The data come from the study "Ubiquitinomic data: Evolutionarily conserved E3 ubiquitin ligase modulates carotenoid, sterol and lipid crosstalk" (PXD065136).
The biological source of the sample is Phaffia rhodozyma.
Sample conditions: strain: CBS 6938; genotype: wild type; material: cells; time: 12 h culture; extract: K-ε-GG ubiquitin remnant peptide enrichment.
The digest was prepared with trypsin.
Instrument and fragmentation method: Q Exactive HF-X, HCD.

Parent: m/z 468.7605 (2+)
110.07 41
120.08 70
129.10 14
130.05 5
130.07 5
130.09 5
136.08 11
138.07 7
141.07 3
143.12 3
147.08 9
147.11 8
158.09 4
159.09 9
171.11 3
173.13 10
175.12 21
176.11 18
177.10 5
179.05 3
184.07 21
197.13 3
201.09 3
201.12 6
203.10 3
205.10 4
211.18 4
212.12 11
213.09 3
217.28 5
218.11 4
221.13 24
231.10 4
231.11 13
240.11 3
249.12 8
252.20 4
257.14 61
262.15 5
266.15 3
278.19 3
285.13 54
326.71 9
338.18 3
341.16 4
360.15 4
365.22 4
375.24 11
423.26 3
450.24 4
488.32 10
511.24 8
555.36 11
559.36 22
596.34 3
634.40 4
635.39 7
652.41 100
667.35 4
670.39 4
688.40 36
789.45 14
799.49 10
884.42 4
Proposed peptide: FTEAILSR [firm]
Chemical formula: C42H69N11O13; Theoretical neutral mass: 935.5076 Da; Precursor mass error: -1.3 ppm; Intensity explained: 32%; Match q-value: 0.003; Source protein: Isocitrate dehydrogenase [NAD] subunit 2, mitochondrial (IDH, A0A0F7SJG1); Protein positions: 370-377; Protein's organism: Phaffia rhodozyma; Precursor neutral mass: 935.506 Da; Peptide ends: one end was not made by the enzyme
Peak identities:
120.08 imm. F
158.09 y1-NH3
175.12 y1
221.13 a2
231.11 b2-H2O
249.12 b2
262.15 y2
360.15 b3-H2O
375.24 y3
488.32 y4
559.36 y5
670.39 y6-H2O
688.40 y6
789.45 y7